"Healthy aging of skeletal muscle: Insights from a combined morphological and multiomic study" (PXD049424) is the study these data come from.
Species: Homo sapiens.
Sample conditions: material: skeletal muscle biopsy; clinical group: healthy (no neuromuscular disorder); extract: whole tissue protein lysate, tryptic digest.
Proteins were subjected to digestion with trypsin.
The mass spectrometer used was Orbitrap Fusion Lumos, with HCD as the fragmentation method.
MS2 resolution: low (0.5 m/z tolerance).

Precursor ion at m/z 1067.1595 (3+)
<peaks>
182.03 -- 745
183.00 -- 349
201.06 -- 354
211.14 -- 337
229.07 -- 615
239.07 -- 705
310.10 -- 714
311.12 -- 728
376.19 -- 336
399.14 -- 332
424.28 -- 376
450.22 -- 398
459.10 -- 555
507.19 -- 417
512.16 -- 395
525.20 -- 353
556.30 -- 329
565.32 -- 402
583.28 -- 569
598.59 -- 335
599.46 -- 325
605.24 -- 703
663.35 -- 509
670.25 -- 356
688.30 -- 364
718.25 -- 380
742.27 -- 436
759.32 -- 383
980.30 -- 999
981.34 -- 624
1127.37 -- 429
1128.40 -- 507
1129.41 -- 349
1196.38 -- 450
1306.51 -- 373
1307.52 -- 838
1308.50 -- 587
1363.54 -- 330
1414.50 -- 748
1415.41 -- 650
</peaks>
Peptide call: NPVYEDFDFSEAPMFTQPLVNTYAIAGY (confidence 90%)
Formula: C149H207N31O46S; Monoisotopic mass: 3198.4532 Da; Mass error: +1.1 ppm; Explained intensity: 34%; Bonds covered: 8 of 27; Protein match: Myosin-binding protein C, slow-type (MYBPC1, Q00872); Protein positions: 1035-1062; Taxon: Homo sapiens; Measured neutral mass: 3198.457 Da; Order not fixed by the main ion series: N1-V3, Y4-D6, F7-D8, S10-A12, P13-I25
Fragment ions:
y1: 182.03
y2: 239.07
y3: 310.10
b3: 311.12
b6: 718.25
b8: 980.30
b8 13C: 981.34
b9: 1127.37
b12: 1414.50
b12 13C: 1415.41